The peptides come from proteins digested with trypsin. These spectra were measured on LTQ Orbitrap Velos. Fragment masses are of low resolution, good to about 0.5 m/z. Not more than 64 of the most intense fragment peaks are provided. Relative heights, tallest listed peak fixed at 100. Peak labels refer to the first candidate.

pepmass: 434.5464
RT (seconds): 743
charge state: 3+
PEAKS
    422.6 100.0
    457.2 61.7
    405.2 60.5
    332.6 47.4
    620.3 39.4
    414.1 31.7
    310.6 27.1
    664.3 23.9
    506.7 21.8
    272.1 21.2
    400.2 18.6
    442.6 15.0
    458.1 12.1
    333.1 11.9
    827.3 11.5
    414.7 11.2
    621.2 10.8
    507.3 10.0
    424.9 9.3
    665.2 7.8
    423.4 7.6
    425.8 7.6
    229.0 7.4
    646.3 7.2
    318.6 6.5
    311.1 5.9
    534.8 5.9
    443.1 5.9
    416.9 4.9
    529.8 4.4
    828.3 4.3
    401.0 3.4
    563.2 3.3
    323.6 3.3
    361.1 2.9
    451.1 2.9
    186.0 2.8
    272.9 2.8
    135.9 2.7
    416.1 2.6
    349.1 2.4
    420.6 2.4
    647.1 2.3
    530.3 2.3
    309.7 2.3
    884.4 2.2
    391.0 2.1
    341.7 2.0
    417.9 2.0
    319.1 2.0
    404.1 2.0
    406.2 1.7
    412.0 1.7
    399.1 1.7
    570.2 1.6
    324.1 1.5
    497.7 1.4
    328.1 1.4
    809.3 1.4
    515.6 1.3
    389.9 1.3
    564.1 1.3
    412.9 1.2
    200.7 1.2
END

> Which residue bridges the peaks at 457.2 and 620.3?
Difference 163.1, in line with tyrosine (Y) (residue mass 163.1).

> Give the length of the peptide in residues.
11 residues.

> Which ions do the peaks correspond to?
ion	m/z
y2 +PR	272.1
y3 +Q	400.2
y4 +G	457.2
y5 +Y	620.3
y5++	310.6
y6++ +T	361.1
y9++ +SHL	529.8
b6++	341.7
b4-NH3	451.1
b5-H2O	563.2
b6-H2O	664.3
b6-H2O++	332.6
b7-H2O	827.3
b7-H2O++	414.1
b8-H2O	884.4
b8-H2O++	442.6
b9-H2O++	506.7
imm. Y	135.9
y4 isotope	458.1
b5-H2O isotope	564.1
y5 isotope	621.2
b6-H2O isotope	665.2
b7-H2O isotope	828.3

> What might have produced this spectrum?
* ENSHLTYGQPR 99%